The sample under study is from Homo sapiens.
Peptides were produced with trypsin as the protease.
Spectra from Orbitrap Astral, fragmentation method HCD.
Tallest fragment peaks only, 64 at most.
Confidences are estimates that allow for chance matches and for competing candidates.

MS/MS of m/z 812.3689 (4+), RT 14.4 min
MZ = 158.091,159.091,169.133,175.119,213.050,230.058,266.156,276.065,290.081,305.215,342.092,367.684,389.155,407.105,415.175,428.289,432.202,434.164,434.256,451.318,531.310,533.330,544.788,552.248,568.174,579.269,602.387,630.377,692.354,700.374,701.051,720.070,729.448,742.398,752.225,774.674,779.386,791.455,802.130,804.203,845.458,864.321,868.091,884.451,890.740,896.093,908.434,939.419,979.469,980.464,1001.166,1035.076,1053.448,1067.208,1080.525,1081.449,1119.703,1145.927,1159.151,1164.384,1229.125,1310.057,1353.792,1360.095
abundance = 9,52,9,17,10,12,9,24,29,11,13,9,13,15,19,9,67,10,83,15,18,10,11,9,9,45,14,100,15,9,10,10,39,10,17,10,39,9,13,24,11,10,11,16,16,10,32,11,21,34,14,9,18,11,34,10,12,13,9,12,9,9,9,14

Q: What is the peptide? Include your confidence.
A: (tmtpro)-EPVVNDEMC(cam)DVC(cam)EVWTAESLFPC(cam)R (very high)

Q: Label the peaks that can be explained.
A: y1-NH3 = 158.091; immonium W = 159.091; y1 = 175.119; internal C(cam)D = 276.065; internal C(cam)E = 290.081; cleaved tag = 305.215; internal MC(cam)D = 407.105; y3-NH3 = 415.175; y3 = 432.202; b1 = 434.256; b2 = 531.310; y4 = 579.269; a3 = 602.387; b3 = 630.377; y5 = 692.354; b4 = 729.448; y6 = 779.386; y7 = 908.434; y8 = 979.469; y9 = 1080.525

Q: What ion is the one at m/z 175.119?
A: The annotation at m/z 175.119 is y1, which stands for the last residue (R), charge 1+.